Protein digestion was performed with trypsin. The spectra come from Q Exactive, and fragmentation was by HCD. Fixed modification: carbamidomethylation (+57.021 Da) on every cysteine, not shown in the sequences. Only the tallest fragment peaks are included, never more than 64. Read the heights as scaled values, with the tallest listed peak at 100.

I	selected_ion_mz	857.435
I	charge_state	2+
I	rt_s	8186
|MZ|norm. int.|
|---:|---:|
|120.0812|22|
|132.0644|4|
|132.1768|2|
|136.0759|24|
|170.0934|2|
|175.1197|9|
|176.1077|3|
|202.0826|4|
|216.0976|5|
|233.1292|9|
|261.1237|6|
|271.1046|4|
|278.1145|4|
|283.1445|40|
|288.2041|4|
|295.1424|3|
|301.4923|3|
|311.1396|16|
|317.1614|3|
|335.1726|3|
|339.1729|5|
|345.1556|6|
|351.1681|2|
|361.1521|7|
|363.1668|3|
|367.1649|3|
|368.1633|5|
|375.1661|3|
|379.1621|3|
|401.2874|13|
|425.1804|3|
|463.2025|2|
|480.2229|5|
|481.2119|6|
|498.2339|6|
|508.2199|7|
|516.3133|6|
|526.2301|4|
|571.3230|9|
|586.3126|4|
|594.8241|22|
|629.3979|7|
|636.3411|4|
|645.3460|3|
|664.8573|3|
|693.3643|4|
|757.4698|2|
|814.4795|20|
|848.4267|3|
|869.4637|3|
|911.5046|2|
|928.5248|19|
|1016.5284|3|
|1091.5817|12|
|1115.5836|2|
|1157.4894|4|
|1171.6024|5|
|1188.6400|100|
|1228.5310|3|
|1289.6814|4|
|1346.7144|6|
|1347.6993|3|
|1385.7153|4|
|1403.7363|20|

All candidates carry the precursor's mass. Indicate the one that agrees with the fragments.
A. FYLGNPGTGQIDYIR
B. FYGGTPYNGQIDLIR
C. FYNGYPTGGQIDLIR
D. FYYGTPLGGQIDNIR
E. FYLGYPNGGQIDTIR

B.

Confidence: firm
Marked peaks:
imm F	120.0812
imm Y	136.0759
y1	175.1197
internal-GGT	216.0976
internal-PY-CO	233.1292
internal-PY	261.1237
internal-YN	278.1145
a2	283.1445
y2	288.2041
b2	311.1396
b3	368.1633
internal-PYN	375.1661
internal-YGGT	379.1621
y3	401.2874
b4	425.1804
a5	498.2339
b5-H2O	508.2199
y4	516.3133
b5	526.2301
y10-NH3²⁺	586.3126
y10²⁺	594.8241
y5	629.3979
y11-H2O²⁺	636.3411
y11²⁺	645.3460
y12-H2O²⁺	664.8573
y13-H2O²⁺	693.3643
y6	757.4698
y7	814.4795
precursor-H2O²⁺	848.4267
y8-NH3	911.5046
y8	928.5248
y9	1091.5817
y10-NH3	1171.6024
y10	1188.6400
y11	1289.6814
y12	1346.7144
y13-H2O	1385.7153
y13	1403.7363